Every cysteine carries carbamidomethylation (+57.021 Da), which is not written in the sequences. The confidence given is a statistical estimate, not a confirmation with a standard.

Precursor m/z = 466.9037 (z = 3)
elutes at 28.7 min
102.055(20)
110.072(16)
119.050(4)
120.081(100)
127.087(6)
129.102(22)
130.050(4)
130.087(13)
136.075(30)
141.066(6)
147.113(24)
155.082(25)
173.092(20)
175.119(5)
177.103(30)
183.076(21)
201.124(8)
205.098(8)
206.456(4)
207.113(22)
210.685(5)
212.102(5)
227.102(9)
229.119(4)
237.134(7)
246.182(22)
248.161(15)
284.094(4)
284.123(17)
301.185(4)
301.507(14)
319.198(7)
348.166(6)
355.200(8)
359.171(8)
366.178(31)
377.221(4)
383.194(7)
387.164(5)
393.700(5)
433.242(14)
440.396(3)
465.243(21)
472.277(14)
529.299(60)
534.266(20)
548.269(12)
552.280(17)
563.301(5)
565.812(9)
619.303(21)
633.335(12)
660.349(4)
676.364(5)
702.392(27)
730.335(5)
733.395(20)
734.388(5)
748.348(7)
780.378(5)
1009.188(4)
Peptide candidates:
1) DLHVSVEADNATK - high, 99%
Mods: none; Theoretical neutral mass: 1397.6787 Da; Bonds covered: 11 of 12; Order not shown by the fragments: D1-L2
Fragment assignments:
- 102.055: immonium E
- 110.072: immonium H
- 129.102: y1-H2O
- 130.087: y1-NH3
- 147.113: y1
- 201.124: a2
- 229.119: b2
- 248.161: y2
- 301.185: y3-H2O
- 319.198: y3
- 348.166: b3-H2O
- 366.178: b3
- 433.242: y4
- 465.243: b4
- 534.266: b5-H2O
- 548.269: y5
- 552.280: b5
- 619.303: y6
- 633.335: b6-H2O
- 730.335: y7-H2O
- 748.348: y7

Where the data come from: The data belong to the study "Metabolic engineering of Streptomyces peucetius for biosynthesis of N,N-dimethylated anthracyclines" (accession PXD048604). The sample comes from Streptomyces peucetius subsp. caesius. Proteins were subjected to digestion with trypsin. Fragmentation was carried out by HCD, with Q Exactive HF as the instrument.